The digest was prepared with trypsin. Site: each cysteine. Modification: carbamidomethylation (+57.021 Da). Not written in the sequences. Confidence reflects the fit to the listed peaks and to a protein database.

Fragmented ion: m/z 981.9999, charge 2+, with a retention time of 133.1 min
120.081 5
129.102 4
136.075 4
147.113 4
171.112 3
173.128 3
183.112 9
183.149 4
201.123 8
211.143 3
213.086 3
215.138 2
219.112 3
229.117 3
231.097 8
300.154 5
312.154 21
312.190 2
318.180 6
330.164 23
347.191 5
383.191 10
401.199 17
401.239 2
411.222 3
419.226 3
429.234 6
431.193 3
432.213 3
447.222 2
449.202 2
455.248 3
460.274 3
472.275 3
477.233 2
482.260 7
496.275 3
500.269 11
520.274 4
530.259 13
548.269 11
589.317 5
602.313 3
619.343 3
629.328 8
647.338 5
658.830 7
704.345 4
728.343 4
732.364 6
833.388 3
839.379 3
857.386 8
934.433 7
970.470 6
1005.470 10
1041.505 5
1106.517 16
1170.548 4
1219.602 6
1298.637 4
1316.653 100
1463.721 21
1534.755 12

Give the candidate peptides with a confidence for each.
VTEVAFPITATEDEIAEK - near certain

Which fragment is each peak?
147.11 -> y1, 347.19 -> y3, 460.27 -> y4, 589.32 -> y5, 704.35 -> y6, 833.39 -> y7, 934.43 -> y8, 1005.47 -> y9, 1106.52 -> y10, 1219.60 -> y11, 1316.65 -> y12, 658.83 -> y12++, 1463.72 -> y13, 732.36 -> y13++, 1534.76 -> y14, 201.12 -> b2, 330.16 -> b3, 429.23 -> b4, 500.27 -> b5, 647.34 -> b6, 129.10 -> y1-H2O, 1298.64 -> y12-H2O, 183.11 -> b2-H2O, 312.15 -> b3-H2O, 411.22 -> b4-H2O, 482.26 -> b5-H2O, 629.33 -> b6-H2O, 173.13 -> a2, 401.24 -> a4, 472.28 -> a5, 619.34 -> a6, 171.11 -> internal VA, 183.15 -> internal PI-CO, 211.14 -> internal PI, 213.09 -> internal TE-H2O, 215.14 -> internal IT, 219.11 -> internal AF, 229.12 -> internal EV, 231.10 -> internal TE, 300.15 -> internal EVA, 312.19 -> internal PIT, 318.18 -> internal VAF, 401.20 -> internal TEVA, 447.22 -> internal EVAF, 120.08 -> imm. F

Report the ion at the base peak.
Ion y12 is the peak at m/z 1316.653: the last 12 residues (PITATEDEIAEK), charge 1+.